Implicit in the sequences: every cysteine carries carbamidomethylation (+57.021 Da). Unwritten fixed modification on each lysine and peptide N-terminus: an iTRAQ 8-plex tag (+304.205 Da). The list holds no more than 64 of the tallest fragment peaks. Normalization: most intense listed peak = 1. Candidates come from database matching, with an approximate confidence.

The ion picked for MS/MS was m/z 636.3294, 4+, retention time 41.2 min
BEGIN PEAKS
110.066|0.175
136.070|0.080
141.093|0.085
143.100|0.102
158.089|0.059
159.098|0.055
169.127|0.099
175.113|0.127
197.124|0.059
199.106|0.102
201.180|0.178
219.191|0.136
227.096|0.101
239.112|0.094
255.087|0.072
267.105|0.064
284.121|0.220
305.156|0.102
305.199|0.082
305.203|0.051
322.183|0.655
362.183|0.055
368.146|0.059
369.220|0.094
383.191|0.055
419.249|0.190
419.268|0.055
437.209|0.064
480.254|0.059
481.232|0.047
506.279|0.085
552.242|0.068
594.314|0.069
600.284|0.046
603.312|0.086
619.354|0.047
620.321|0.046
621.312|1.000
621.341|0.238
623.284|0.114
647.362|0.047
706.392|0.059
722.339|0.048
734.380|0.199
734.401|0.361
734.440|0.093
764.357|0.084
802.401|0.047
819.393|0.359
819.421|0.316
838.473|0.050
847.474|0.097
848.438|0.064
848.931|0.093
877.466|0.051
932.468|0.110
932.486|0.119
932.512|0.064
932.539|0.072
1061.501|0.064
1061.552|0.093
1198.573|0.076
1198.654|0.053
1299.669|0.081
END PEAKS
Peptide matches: {"NSDILPEGLTHELPVADDFR": "99%"}
Chemical formula: C105[13C]7H176N29[15N]O37
Error: -5.2 ppm
Intensity explained: 52%
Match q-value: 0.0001
From protein: Ubiquitin-like modifier-activating enzyme 5 (Ahy_B09g094609, A0A444XBY6)
Residues: 380-399
Protein's organism: Arachis hypogaea
Stretches of unproven order: P6-T10, F19-R20
Matched peaks:
158.09	y1-NH3
239.11	internal-TH
267.11	internal-HE
284.12	internal-PEG
305.16	y2-NH3
322.18	y2
383.19	internal-PVAD
419.25	b1
437.21	y3
481.23	internal-LTHE
506.28	b2
552.24	y4
603.31	b3-H2O
621.31	b3
623.28	y5
706.39	a4
722.34	y6
734.40	b4
819.39	y7
847.47	b5
932.49	y8
1061.50	y9
1198.57	y10

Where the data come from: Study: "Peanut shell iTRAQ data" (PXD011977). The sample material stems from Arachis hypogaea. Conditions of this sample: run type: fraction series; material: shell; extract: high-pH reversed-phase peptide fraction; itraq channels: mixed treatment conditions. Proteolytic enzyme: trypsin. The instrument was TripleTOF 5600.